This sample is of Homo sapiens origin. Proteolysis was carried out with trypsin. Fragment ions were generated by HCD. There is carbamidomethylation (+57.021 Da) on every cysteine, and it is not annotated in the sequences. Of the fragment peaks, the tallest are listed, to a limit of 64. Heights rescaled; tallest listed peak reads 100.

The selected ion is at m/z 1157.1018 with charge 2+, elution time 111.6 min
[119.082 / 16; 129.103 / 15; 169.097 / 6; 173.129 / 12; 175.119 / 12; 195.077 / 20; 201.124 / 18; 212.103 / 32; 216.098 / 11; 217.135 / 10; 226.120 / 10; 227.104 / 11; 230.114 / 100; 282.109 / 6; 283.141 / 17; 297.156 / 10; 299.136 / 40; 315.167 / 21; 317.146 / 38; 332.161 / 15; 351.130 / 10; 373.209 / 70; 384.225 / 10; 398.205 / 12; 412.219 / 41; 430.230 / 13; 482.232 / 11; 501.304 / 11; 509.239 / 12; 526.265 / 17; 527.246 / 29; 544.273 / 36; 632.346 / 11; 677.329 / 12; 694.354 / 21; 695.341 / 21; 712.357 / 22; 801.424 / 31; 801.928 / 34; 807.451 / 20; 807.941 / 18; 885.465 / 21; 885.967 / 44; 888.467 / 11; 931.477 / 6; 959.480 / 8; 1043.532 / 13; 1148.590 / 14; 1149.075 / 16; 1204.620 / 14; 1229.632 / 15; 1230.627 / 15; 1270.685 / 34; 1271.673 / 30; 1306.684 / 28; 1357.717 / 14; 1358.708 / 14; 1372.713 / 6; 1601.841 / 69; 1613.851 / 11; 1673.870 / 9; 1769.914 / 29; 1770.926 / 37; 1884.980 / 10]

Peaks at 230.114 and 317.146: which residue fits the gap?
Difference 87.032, in line with serine (S) (residue mass 87.032).

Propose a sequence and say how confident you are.
TQSLNPAPFSPLTAQQMKPEK [0.99]

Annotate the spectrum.
129.10 → y_1-H2O
169.10 → int. PA
173.13 → int. SL-CO
201.12 → int. SL
212.10 → b_2-H2O
216.10 → int. QS
227.10 → int. PE
230.11 → b_2
283.14 → int. NPA
297.16 → int. SLN-H2O
299.14 → b_3-H2O
315.17 → int. SLN
317.15 → b_3
332.16 → int. PFS
373.21 → y_3
412.22 → b_4-H2O
430.23 → b_4
501.30 → y_4
526.27 → b_5-H2O
527.25 → b_5-NH3
544.27 → b_5
632.35 → y_5
694.35 → b_7-H2O
695.34 → b_7-NH3
712.36 → b_7
801.42 → y_14^2+
801.93 → y_14^2+ M+1
885.47 → y_16^2+
888.47 → y_7
1148.59 → precursor-NH3^2+
1270.69 → y_11
1357.72 → y_12
1601.84 → y_14
1769.91 → y_16
1770.93 → y_16 M+1

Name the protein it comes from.
Afadin (AFDN, P55196), residues 1446 to 1466.

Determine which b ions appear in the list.
b2, b3, b4, b5 and b7.

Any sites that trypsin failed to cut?
None present.